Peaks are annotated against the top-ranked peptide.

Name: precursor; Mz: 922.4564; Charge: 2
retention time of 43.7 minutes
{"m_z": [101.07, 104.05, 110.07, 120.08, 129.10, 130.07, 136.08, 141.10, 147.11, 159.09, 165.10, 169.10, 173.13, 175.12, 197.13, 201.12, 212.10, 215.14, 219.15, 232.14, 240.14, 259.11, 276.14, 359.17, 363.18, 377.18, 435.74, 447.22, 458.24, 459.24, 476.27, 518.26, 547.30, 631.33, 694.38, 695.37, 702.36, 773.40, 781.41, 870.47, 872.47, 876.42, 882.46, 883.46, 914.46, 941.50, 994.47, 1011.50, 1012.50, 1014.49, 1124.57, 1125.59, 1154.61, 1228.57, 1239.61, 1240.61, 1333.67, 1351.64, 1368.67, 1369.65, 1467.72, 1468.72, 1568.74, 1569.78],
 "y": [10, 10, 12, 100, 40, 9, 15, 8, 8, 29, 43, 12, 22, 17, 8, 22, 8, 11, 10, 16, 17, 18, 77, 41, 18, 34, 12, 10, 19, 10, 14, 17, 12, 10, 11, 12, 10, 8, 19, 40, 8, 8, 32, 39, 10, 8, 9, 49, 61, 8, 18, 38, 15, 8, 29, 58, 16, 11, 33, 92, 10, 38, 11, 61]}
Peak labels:
immonium Q: 101.07
immonium M: 104.05
immonium F: 120.08
internal-TV-CO: 173.13
y1: 175.12
internal-TV: 201.12
y2: 232.14
b2-NH3: 259.11
b2: 276.14
b3-H2O: 359.17
y3: 363.18
b3: 377.18
b4-H2O: 458.24
y4-NH3: 459.24
y4: 476.27
y5: 547.30
y6: 694.38
y7: 781.41
y8: 882.46
y9-NH3: 994.47
y9: 1011.50
y9 13C: 1012.50
y10: 1124.57
y11: 1239.61
y12-NH3: 1351.64
y12: 1368.67
y13: 1467.72
y14: 1568.74
Peptide: FQTVEDIETSFALMGR
Reliability: 0.99
Molecular formula: C81H126N20O27S; Calculated mass: 1842.8822 Da; Bond coverage: 14 of 15; Protein match: Damage-control phosphatase ARMT1-like metal-binding domain-containing protein (DVU_1887, Q72AV3); Organism: Nitratidesulfovibrio vulgaris; Observed mass: 1842.898 Da; Order taken from the database: F1-Q2

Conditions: Organisms in this study: Nitratidesulfovibrio vulgaris str. Hildenborough and Methanococcus maripaludis S2. The sample: material: whole cells; medium: CCMA medium, anaerobic, 37 °C; time: stationary phase. The proteins were cleaved with trypsin. MS2 spectra: HCD, acquired on Orbitrap Exploris 480.